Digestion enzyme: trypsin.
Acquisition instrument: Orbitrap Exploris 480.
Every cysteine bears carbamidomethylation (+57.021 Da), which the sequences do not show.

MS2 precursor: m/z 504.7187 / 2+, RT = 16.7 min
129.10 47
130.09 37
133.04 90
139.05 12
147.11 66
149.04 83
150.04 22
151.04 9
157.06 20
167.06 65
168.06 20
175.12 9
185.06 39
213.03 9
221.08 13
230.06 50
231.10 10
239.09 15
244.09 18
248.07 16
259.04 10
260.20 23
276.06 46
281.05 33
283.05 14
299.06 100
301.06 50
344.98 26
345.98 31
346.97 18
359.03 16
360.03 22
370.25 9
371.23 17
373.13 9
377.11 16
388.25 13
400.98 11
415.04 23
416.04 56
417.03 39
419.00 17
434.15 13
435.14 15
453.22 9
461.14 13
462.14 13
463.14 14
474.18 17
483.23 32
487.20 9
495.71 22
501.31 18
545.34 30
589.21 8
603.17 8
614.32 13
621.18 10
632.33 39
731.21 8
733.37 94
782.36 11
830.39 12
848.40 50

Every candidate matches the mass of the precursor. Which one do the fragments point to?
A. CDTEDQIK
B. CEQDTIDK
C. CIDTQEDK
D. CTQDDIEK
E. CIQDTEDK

The answer is A. In terms of matched b and y ions, the counts are 9 for A, 2 for B, 2 for C, 2 for D and 2 for E.

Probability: 0.99
Matched peaks:
y_1 +K	147.11
y_2 +I	260.20
y_3 +Q	388.25
y_5 +ED	632.33
y_6 +T	733.37
y_7 +D	848.40
b_2 +CD	276.06
b_3 +T	377.11
b_5 +ED	621.18
y_1-H2O	129.10
y_1-NH3	130.09
y_3-H2O	370.25
y_3-NH3	371.23
y_5-H2O	614.32
y_7-H2O	830.39
b_5-H2O	603.17
a_1	133.04
a_2	248.07
p-H2O++	495.71
int EDQ	373.13
int TEDQ	474.18